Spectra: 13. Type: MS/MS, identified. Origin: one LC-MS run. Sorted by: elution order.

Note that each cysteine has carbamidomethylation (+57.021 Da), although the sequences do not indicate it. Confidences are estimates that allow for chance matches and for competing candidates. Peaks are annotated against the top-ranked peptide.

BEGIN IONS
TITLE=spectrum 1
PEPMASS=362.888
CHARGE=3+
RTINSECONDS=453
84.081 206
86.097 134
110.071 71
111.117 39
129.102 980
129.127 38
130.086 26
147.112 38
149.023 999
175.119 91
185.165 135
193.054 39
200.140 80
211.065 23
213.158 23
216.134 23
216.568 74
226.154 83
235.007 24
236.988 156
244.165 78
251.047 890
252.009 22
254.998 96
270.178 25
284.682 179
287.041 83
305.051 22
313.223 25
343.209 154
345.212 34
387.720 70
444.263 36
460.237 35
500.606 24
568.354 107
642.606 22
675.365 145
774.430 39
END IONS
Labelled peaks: y1 +K at 147.112, y2 +P at 244.165, y3 +T at 345.212, y4 +D at 460.237, y6 +SK at 675.365, y7 +V at 774.430, y7^2+ at 387.720, y8^2+ +L at 444.263, b2 +AK at 200.140, b3 +L at 313.223, y1-18 at 129.102, y1-17 at 130.086, y2-18 at 226.154, imm(K-17) at 84.081, imm(L/I) at 86.097
Candidate peptides: {"AKLVSKDTPK": "fairly high"}

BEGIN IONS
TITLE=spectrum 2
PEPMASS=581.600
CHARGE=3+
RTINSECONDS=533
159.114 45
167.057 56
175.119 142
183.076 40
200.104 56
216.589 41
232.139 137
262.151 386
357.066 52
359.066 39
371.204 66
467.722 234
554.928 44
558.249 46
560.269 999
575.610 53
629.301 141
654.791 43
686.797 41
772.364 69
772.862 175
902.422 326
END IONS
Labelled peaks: y1 +R at 175.119, y2 +S at 262.151, y12^2+ at 686.797, b3 +VRD at 371.204, b7^2+ at 467.722, precursor-64^3+ at 560.269
Candidate peptides: {"VRDERYDGNASAM[Oxidation]SR": "fairly high"}

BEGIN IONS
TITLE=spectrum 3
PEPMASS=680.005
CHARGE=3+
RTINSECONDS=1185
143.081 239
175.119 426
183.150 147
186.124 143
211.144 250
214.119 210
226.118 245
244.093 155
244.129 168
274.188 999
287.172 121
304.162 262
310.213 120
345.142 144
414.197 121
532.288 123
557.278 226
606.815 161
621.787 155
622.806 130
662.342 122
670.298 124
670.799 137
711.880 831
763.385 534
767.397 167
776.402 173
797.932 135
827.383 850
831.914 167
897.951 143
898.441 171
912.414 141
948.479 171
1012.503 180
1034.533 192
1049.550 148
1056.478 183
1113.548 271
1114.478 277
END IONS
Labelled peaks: y1 +R at 175.119, y7 at 827.383, y7^2+ at 414.197, y9 +GK at 1012.503, y10 +T at 1113.548, y10^2+ at 557.278, y11^2+ +V at 606.815, y13^2+ +PL at 711.880, y14^2+ +E at 776.402, y16^2+ +DQ at 897.951, y17^2+ +T at 948.479, b2 +AA at 143.081, b3 +T at 244.129, y7-64 at 763.385, y10-64 at 1049.550, y14-18^2+ at 767.397, y15-17^2+ at 831.914, b3-18 at 226.118, internal PL-28 at 183.150, internal GK at 186.124, internal PL at 211.144, internal DQ at 244.093, internal TGK at 287.172, internal PLV at 310.213, internal TDQ at 345.142
Candidate peptides: {"AATDQEPLVTGKPEAAM[Oxidation]HR": "high"}

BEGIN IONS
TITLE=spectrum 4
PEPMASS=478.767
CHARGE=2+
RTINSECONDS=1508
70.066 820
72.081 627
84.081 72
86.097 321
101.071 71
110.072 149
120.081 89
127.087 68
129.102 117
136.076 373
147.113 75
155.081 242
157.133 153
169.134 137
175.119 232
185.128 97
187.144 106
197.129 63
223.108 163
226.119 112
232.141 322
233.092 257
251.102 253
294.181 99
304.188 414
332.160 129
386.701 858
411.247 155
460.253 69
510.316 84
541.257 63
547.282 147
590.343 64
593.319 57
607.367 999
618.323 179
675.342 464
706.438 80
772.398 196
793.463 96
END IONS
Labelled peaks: y1 +R at 175.119, y3 +HV at 411.247, y4 +V at 510.316, y5 +P at 607.367, y5^2+ at 304.188, y6 +V at 706.438, y7 +S at 793.463, b2 +YS at 251.102, y5-17 at 590.343, b2-18 at 233.092, b3-18 at 332.160, a2 at 223.108, internal VP-28 at 169.134, internal VP at 197.129, imm(P) at 70.066, imm(V) at 72.081, imm(H) at 110.072, imm(Y) at 136.076
Candidate peptides: {"YSVPVHVR": "high"}

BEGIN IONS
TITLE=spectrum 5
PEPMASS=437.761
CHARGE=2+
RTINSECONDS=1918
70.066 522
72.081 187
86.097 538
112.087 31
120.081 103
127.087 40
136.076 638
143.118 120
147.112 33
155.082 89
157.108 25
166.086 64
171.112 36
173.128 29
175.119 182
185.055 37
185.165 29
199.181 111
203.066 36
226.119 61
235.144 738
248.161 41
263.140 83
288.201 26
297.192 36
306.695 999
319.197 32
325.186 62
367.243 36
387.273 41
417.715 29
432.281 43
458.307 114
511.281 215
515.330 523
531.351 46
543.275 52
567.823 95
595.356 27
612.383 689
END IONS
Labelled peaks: y1 +R at 175.119, y2 +L at 288.201, y3 +V at 387.273, y4 +A at 458.307, y5 +G at 515.330, y6 +P at 612.383, y6^2+ at 306.695, b2 +YV at 263.140, y1-18 at 157.108, y6-17 at 595.356, a2 at 235.144, internal PG-28 at 127.087, internal AV-28 at 143.118, internal PG at 155.082, internal AV at 171.112, internal PGA at 226.119, internal VPGA at 325.186, imm(P) at 70.066, imm(V) at 72.081, imm(L/I) at 86.097, imm(R-17) at 112.087, imm(Y) at 136.076
Candidate peptides: {"YVPGAVLR": "high"}

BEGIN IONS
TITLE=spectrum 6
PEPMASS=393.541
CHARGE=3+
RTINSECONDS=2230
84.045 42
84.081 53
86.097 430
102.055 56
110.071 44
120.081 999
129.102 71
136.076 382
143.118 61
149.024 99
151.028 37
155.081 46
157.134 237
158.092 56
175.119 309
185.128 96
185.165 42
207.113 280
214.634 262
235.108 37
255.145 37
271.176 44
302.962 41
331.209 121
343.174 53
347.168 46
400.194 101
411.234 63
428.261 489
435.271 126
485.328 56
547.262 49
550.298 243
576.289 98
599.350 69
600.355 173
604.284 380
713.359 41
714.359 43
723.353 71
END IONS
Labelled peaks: y1 +R at 175.119, y3 +GV at 331.209, y4 +P at 428.261, y4^2+ at 214.634, b3 +RAD at 343.174, b4 +G at 400.194, b5 +F at 547.262, b6 +G at 604.284, y1-17 at 158.092, y4-17 at 411.234, a6 at 576.289, internal PG at 155.081, imm(F) at 120.081
Candidate peptides: {"RADGFGFPGVR": "high"}

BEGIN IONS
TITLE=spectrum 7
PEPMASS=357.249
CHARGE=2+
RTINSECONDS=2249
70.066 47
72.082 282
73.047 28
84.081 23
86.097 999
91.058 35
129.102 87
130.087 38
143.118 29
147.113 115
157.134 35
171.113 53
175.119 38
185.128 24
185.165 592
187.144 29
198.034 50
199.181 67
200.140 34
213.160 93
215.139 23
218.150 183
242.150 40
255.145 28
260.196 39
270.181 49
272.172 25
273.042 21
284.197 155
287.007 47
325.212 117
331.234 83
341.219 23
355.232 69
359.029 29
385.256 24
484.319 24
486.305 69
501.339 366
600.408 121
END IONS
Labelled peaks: y1 +K at 147.113, y2 +A at 218.150, y3 +L at 331.234, y5 +GL at 501.339, y6 +V at 600.408, b2 +LV at 213.160, b3 +G at 270.181, y1-18 at 129.102, y1-17 at 130.087, y2-18 at 200.140, a2 at 185.165, internal GL-28 at 143.118, internal LA-28 at 157.134, internal GL at 171.113, internal LA at 185.128, internal GLL at 284.197, internal GLLA at 355.232, imm(V) at 72.082, imm(K-17) at 84.081, imm(L/I) at 86.097
Candidate peptides: {"LVGLLAK": "high"}

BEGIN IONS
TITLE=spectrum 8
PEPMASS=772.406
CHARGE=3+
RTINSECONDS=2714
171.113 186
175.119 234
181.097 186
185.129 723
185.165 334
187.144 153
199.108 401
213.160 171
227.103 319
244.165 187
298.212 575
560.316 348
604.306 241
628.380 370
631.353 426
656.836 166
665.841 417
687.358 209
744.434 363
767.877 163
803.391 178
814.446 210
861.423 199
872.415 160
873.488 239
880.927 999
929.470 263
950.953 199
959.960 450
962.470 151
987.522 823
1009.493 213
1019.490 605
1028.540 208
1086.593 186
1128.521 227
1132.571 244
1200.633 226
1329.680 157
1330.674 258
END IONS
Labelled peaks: y2 +PK at 244.165, y5 +VRE at 628.380, y7 +AD at 814.446, y8 +D at 929.470, y9 +V at 1028.540, y14^2+ at 767.877, y16^2+ +PE at 880.927, y18^2+ +GT at 959.960, y19^2+ +V at 1009.493, b2 +AL at 185.129, b3 +L at 298.212, y16-17^2+ at 872.415, y18-18^2+ at 950.953
Candidate peptides: {"ALLVGTPEGATNYVDADVREPK": "fairly high"}
Further peaks fit a co-eluting peptide: LTENVNELAGNLTR/2 at m/z 772.41, with y1 at 175.119, y5 at 560.316, y6 at 631.353, y7 at 744.434, y9 at 987.522, y10 at 1086.593, y11 at 1200.633, y12 at 1329.680

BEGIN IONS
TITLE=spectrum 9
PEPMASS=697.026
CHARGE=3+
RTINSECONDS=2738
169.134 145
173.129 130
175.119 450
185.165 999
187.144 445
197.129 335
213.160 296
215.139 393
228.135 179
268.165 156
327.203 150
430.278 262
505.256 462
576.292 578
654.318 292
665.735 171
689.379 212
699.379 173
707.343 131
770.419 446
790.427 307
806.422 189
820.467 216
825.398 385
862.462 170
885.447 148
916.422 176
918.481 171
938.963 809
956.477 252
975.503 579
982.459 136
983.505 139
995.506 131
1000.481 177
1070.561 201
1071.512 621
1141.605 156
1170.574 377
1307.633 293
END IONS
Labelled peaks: y1 +R at 175.119, y4 +ALA at 430.278, y7 +GPD at 699.379, y8 +A at 770.419, y9 +D at 885.447, y10 +A at 956.477, y11 +D at 1071.512, y12 +V at 1170.574, y13 +H at 1307.633, y13^2+ at 654.318, y17^2+ at 825.398, y20^2+ +GGI at 938.963, y21^2+ +L at 995.506, b2 +VL at 213.160, b4 +GG at 327.203, a2 at 185.165, internal LGG at 228.135
Candidate peptides: {"VLGGIGGEVHVDADAGPDALAR": "high"}

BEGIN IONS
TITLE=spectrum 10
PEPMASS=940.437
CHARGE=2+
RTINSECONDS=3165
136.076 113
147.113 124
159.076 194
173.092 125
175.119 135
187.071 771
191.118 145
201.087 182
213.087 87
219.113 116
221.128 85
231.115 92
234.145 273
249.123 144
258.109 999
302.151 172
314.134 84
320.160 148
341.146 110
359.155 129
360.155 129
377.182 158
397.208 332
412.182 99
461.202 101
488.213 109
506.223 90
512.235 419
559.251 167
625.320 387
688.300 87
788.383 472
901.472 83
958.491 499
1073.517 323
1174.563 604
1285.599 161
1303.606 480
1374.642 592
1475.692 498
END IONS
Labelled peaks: y1 +K at 147.113, y2 +S at 234.145, y3 +Y at 397.208, y4 +D at 512.235, y5 +L at 625.320, y6 +Y at 788.383, y7 +L at 901.472, y8 +G at 958.491, y9 +D at 1073.517, y10 +T at 1174.563, y11 +E at 1303.606, y12 +A at 1374.642, y13 +T at 1475.692, b2 +GE at 187.071, b3 +A at 258.109, b5 +FT at 506.223, y11-18 at 1285.599, b5-18 at 488.213, b6-18 at 559.251, b7-18 at 688.300, a2 at 159.076, internal TA at 173.092, internal AF-28 at 191.118, internal EA at 201.087, internal AF at 219.113, internal FT-28 at 221.128, internal FT-18 at 231.115, internal FT at 249.123, internal AFT-18 at 302.151, internal AFT at 320.160, imm(Y) at 136.076
Candidate peptides: {"GEAFTAETDGLYLDYSK": "high"}

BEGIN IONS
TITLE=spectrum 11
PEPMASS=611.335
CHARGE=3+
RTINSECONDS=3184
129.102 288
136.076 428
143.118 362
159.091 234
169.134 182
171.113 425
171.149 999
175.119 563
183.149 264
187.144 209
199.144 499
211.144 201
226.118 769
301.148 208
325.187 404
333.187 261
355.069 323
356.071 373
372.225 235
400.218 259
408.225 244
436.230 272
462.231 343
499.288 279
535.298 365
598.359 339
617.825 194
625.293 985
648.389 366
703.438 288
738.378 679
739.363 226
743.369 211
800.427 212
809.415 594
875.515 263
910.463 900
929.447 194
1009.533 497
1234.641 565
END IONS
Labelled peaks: y1 +R at 175.119, y3 +AS at 333.187, y4 +E at 462.231, y5 +Y at 625.293, y6 +I at 738.378, y7 +A at 809.415, y8 +T at 910.463, y9 +V at 1009.533, y11 +PQ at 1234.641, y11^2+ at 617.825, b2 +VV at 199.144, b6 at 499.288, b7 +V at 598.359, b4-18 at 325.187, a2 at 171.149, internal PQ at 226.118, internal SGVG at 301.148, internal QVTA at 400.218, imm(Y) at 136.076
Candidate peptides: {"VVSGVGVPQVTAIYEASR": "high"}

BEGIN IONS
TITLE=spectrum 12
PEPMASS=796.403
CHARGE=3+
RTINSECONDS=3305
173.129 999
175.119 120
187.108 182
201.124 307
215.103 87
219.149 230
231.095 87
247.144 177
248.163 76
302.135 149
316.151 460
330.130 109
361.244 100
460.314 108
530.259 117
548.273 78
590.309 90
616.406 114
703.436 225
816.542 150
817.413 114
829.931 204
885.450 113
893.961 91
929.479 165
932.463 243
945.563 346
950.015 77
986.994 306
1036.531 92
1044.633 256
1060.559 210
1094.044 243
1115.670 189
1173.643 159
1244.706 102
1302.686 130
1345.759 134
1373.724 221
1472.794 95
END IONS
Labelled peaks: y1 +R at 175.119, y5 at 590.309, y8 +DNI at 932.463, y9 +K at 1060.559, y10 +L at 1173.643, y11 +E at 1302.686, y12 +A at 1373.724, y13 +V at 1472.794, y15^2+ +GE at 829.931, y16^2+ +Q at 893.961, y17^2+ +A at 929.479, y18^2+ +D at 986.994, y19^2+ +V at 1036.531, y20^2+ +D at 1094.044, b2 +SI at 201.124, b3 +D at 316.151, y16-17^2+ at 885.450, a2 at 173.129, internal DV-28 at 187.108, internal DV at 215.103, internal DVD at 330.130
Candidate peptides: {"SIDVDAQGEVAELKDNINAMVR": "high"}
Further peaks fit a co-eluting peptide: VFTEAVELSGVVLTK/2 at m/z 796.45, with b2 at 247.144, y2 at 248.163, y3 at 361.244, y4 at 460.314, b5 at 548.273, y6 at 616.406, y7 at 703.436, y9 at 945.563, y10 at 1044.633, y11 at 1115.670, y12 at 1244.706, y13 at 1345.759

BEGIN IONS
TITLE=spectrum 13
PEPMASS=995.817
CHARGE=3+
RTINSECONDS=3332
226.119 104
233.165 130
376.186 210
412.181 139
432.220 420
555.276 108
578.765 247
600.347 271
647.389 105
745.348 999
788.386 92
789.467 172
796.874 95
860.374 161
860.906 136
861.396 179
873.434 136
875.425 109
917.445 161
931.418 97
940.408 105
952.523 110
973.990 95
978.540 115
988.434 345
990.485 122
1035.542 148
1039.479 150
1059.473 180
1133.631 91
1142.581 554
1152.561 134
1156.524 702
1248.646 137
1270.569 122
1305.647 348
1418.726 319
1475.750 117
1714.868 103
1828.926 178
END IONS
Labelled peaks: y4 at 432.220, y7 +PTD at 745.348, y8 +D at 860.374, y9 +A at 931.418, y10 +G at 988.434, y11 +A at 1059.473, y12 +P at 1156.524, y12^2+ at 578.765, y13 +N at 1270.569, b3 +FLD at 376.186, b8 at 1035.542, b12 at 1418.726, b16 at 1714.868, b17 +N at 1828.926, b19-17^2+ at 990.485, a2 at 233.165, internal PAG at 226.119, internal PAGAD at 412.181
Candidate peptides: {"FLDLGFWRPATNPAGANPAGADPTDGAER at M+1": "fairly high"}
Further peaks fit a co-eluting peptide: SISDLGIYPAVSPLDSNSR/2 at m/z 996.00, with y7 at 788.386, y8 at 875.425, y11 at 1142.581, y12 at 1305.647, y14 at 1475.750

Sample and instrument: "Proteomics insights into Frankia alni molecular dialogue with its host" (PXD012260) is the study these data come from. Origin (species): Frankia alni ACN14a. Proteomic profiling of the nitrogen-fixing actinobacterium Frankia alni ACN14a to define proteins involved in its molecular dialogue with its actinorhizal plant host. The digesting enzyme was trypsin. Which instrument? Q Exactive.